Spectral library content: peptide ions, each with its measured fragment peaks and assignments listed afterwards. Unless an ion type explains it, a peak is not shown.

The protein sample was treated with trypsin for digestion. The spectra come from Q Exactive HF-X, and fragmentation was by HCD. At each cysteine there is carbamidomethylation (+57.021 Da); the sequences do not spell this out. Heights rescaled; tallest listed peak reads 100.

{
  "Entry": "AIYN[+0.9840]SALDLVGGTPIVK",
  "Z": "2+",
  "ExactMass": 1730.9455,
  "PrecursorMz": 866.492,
  "x": [136.078, 147.115, 157.136, 185.131, 211.147, 246.185, 256.096, 274.107, 279.101, 300.160, 348.197, 366.134, 387.193, 437.174, 456.324, 522.262, 532.247, 550.259, 557.375, 603.287, 614.398, 671.418, 770.488, 774.430, 883.574, 998.601, 1111.689, 1182.724, 1269.759, 1384.788, 1547.855],
  "height": [99, 15, 80, 55, 7, 19, 10, 18, 9, 6, 13, 20, 16, 7, 69, 11, 6, 11, 6, 6, 13, 100, 48, 41, 35, 59, 39, 39, 12, 42, 17],
  "assignment": ["imm(Y)", "y1", "a2", "b2", "internal PI", "y2", "internal N[+0.9840]SA-H2O", "internal N[+0.9840]SA", "internal YN[+0.9840]", "internal ALD", "b3", "internal YN[+0.9840]S", "internal N[+0.9840]SAL", "internal YN[+0.9840]SA", "y4", "a5", "b5-H2O", "b5", "y5", "b6-H2O", "y6", "y7", "y8", "y15++", "y9", "y10", "y11", "y12", "y13", "y14", "y15"]
}
Estimated confidence: 99%